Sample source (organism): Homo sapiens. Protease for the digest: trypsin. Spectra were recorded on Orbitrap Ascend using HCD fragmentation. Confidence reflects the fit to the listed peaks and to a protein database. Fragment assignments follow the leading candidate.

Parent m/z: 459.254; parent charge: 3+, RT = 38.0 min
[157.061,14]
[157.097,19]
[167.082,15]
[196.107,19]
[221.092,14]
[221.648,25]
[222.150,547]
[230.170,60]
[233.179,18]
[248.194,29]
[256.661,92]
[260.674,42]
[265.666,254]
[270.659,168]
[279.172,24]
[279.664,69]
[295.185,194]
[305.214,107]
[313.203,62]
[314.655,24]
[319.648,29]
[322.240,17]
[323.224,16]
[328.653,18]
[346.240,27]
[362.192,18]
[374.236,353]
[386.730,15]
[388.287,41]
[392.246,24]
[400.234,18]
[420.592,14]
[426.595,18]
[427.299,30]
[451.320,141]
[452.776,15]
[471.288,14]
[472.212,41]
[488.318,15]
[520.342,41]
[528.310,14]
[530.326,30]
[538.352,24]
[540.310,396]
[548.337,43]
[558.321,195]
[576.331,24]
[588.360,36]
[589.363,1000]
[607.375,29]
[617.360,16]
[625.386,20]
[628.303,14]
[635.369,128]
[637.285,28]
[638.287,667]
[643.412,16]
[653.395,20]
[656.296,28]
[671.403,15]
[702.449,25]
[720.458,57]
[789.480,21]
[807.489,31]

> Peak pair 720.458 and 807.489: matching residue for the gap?
The residue mass of serine (S) is 87.032, which matches the gap of 87.031.

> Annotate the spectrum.
638.287	b3-H2O
558.321	b3-H3PO4
451.320	y1
305.214	tag ion
720.458	y4
472.212	b1
807.489	y5
656.296	b3
702.449	y4-H2O
789.480	y5-H2O
426.595	prec-H3PO4+++
452.776	y6++
471.288	b2-H3PO4
628.303	a3

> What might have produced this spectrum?
(tmtpro)-S(ph)PSTPAK(tmtpro) (prob. 0.98)

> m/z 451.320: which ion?
Ion: y1. m/z: 451.320. Corresponds to the last residue (K), charge 1+.

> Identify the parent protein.
Myb-binding protein 1A (MYBBP1A, Q9BQG0), residues 1241 to 1247.

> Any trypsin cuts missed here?
No missed sites.